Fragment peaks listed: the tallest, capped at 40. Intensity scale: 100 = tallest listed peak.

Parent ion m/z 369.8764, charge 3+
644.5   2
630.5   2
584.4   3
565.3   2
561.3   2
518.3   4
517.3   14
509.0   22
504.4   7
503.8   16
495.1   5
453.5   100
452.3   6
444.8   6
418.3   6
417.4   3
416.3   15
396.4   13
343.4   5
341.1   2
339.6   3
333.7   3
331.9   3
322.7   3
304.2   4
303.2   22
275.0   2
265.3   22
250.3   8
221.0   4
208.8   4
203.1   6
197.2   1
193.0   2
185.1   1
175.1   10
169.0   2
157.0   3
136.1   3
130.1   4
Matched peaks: 175.1: y1+ +R | 303.2: y2+ +K | 416.3: y3+ +L | 265.3: y4++ +I | 644.5: y5+ +D | 322.7: y5++ | 396.4: y6++ +F | 453.5: y7++ +N | 503.8: y8++ +T | 203.1: b2+ +TT | 417.4: y3+ iso1
Call: TTNFDILKR
Confidence: 99%
Elemental formula: C49H82N14O15; Error: -0.9 ppm; Bond coverage: 8 of 8; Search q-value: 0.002; Organism: Bacillus subtilis; Precursor neutral mass: 1106.607 Da; Termini: one end was not made by the enzyme; Order taken from the database: none

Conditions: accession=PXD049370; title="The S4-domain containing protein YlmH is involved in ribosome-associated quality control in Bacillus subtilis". Biological source: Bacillus subtilis subsp. subtilis str. 168. Recorded for this sample: strain: 168; material: cells; medium: LB; extract: anti-FLAG affinity pull-down, in-gel tryptic digest. Proteins were digested with trypsin. Instrument | Q Exactive Plus. Fragment m/z values are accurate only to about 0.5.